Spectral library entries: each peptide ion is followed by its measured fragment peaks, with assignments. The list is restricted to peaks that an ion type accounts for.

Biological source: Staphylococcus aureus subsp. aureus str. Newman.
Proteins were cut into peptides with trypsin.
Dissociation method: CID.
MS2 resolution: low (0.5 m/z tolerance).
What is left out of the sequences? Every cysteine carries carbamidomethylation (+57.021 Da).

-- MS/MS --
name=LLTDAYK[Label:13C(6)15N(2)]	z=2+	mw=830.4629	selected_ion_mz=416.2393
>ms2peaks
<p m="199.14" h="25"/> [a2]
<p m="227.16" h="23"/> [b2]
<p m="407.22" h="100"/> [parent-H2O++]
<p m="504.34" h="3"/> [y4]
<p m="605.40" h="99"/> [y5]
<p m="718.49" h="7"/> [y6]
How sure: 99%

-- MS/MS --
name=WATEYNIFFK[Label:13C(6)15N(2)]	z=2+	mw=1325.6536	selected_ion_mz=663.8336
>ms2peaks
<p m="230.22" h="5"/> [a2]
<p m="258.21" h="9"/> [b2]
<p m="302.27" h="7"/> [y2]
<p m="359.30" h="4"/> [b3]
<p m="449.35" h="10"/> [y3]
<p m="470.30" h="6"/> [b4-H2O]
<p m="526.33" h="36"/> [y8-H2O++]
<p m="535.33" h="5"/> [y8++]
<p m="633.38" h="13"/> [b5-H2O]
<p m="634.42" h="3"/> [b5-H2O isotope]
<p m="651.43" h="5"/> [b5]
<p m="654.81" h="100"/> [parent-H2O++]
<p m="676.48" h="10"/> [y5]
<p m="839.59" h="33"/> [y6]
<p m="860.46" h="4"/> [b7-H2O]
<p m="861.55" h="7"/> [b7-NH3]
<p m="878.59" h="5"/> [b7]
<p m="968.64" h="18"/> [y7]
<p m="1025.66" h="3"/> [b8]
<p m="1069.67" h="66"/> [y8]
<p m="1140.75" h="6"/> [y9]
How sure: 99%